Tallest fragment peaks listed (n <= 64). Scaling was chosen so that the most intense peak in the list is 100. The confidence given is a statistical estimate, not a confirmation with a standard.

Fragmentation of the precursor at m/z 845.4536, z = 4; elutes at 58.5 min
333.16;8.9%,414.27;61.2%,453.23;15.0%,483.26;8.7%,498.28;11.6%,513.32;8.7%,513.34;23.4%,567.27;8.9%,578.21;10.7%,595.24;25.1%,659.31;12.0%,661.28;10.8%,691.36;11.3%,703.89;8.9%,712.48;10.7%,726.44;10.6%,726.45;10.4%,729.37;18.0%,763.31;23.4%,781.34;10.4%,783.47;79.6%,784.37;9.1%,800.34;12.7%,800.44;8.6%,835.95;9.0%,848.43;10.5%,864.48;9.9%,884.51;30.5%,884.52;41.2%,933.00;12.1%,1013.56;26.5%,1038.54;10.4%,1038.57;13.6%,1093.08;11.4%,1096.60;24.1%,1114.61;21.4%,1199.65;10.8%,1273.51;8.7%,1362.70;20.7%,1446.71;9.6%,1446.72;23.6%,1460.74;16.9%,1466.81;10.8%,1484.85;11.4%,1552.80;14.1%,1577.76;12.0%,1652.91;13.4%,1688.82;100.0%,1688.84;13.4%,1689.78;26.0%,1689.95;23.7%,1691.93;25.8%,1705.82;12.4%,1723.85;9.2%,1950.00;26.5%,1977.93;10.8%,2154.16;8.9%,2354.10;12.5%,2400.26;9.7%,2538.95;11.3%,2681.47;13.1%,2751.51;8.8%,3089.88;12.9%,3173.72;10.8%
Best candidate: TSYNESVTDEFIKPIILVNTTETGNVVPVAK
Estimated confidence: probable
PTMs: none
Calculated mass: 3377.7606 Da
Intensity explained: 37%
Backbone bonds with an ion: 11 of 30
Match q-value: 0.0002
Source protein: 2,3-bisphosphoglycerate-independent phosphoglycerate mutase (gpmI, A0A3M7LCH8)
Residues: 221-251
Protein's organism: Chryseobacterium nematophagum
Observed mass: 3377.785 Da
Residues whose order the peaks leave open: T1-E5, S6-V7, T8-F11, I12-P14, I15-T20, N25-V26, P28-K31
What each peak is:
- y4, 414.27
- y10-H2O^2, 498.28
- y5, 513.34
- b5-NH3, 578.21
- b5, 595.24
- y7, 726.45
- b7-H2O, 763.31
- b7, 781.34
- y8, 783.47
- y17^2, 884.51
- y9, 884.52
- y10, 1013.56
- y11-H2O, 1096.60
- y11, 1114.61
- b11, 1273.51
- y29-NH3, 3173.72

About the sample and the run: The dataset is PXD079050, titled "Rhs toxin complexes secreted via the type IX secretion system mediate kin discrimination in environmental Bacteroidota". The sample was taken from Chryseobacterium nematophagum. Sample conditions: material: culture supernatant (secreted proteins); time: overnight culture; extract: TCA precipitation. Digestion of the proteins employed trypsin. Data were collected on timsTOF HT.